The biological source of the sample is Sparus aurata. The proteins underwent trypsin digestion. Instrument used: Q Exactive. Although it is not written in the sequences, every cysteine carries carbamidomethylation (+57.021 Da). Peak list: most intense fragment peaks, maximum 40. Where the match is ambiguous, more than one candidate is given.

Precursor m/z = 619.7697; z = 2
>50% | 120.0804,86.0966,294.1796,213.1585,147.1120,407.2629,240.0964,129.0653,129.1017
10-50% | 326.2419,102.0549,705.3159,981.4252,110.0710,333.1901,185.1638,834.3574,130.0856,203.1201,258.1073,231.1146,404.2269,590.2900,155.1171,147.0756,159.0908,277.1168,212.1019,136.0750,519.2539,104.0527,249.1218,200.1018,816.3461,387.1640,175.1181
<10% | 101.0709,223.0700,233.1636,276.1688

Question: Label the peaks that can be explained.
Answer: 101.0709 immonium Q | 102.0549 a(1) | 120.0804 immonium F | 129.1017 y(1)-H2O | 130.0856 y(1)-NH3 | 147.1120 y(1) | 159.0908 immonium W | 240.0964 b(2)-H2O | 249.1218 internal-FE-CO | 258.1073 b(2) | 277.1168 internal-FE | 333.1901 y(2) | 387.1640 b(3)-H2O | 404.2269 y(3) | 519.2539 y(4) | 590.2900 y(5) | 705.3159 y(6) | 816.3461 y(7)-H2O | 834.3574 y(7) | 981.4252 y(8)

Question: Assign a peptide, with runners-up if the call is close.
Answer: EQFEDADAWK
Reliability: 0.99

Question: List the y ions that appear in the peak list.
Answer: y1, y2, y3, y4, y5, y6, y7 and y8.

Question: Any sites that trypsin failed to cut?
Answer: Count: 0.

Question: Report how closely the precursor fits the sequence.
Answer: Calc. m/z 619.7698, error -0.2 ppm.

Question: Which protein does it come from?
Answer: Calreticulin (CALR, A0A671VE88), residues 26 to 35.